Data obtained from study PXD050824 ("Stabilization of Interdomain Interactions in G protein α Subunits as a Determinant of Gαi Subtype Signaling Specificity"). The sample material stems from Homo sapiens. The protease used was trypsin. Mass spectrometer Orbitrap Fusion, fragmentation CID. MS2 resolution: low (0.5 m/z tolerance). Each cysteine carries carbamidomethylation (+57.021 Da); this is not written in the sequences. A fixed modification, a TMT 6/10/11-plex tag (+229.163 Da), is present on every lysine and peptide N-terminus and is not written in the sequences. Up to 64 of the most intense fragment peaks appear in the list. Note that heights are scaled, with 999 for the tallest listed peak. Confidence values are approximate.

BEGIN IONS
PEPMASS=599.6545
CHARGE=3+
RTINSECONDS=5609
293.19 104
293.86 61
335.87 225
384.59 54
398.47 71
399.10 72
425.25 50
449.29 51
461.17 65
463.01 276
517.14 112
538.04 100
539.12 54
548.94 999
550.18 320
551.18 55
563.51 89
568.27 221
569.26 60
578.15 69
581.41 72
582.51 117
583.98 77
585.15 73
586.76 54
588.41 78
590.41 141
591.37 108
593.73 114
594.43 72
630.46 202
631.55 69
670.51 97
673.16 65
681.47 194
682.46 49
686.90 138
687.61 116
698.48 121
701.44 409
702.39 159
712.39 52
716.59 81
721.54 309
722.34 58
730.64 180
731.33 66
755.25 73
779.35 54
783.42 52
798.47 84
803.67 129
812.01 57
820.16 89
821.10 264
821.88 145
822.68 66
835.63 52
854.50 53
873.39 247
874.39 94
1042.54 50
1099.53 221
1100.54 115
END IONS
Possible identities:
- RAQIPEGDYLSYR: 99%
Modifications: only the fixed ones | Elemental formula: C77[13C]4H126N21[15N]O24 | From protein: Erbin (ERBIN, Q96RT1) | Measured neutral mass: 1795.942 Da | Order not fixed by the main ion series: R1-Q3, G7-D8
Fragment matches:
y3 425.25
y5 701.44
y7 873.39
y9 1099.53
b3^2 293.19
b4 698.48
b5^2 398.47
b6^2 463.01
b8^2 548.94
b9^2 630.46
b10^2 686.90
b11^2 730.64
b12^2 812.01
b3-NH3 568.27
b4-NH3 681.47
b11-H2O^2 721.54
precursor-H2O^3 593.73
b3-NH3 isotope 569.26
b4-NH3 isotope 682.46
y5 isotope 702.39
y7 isotope 874.39
y9 isotope 1100.54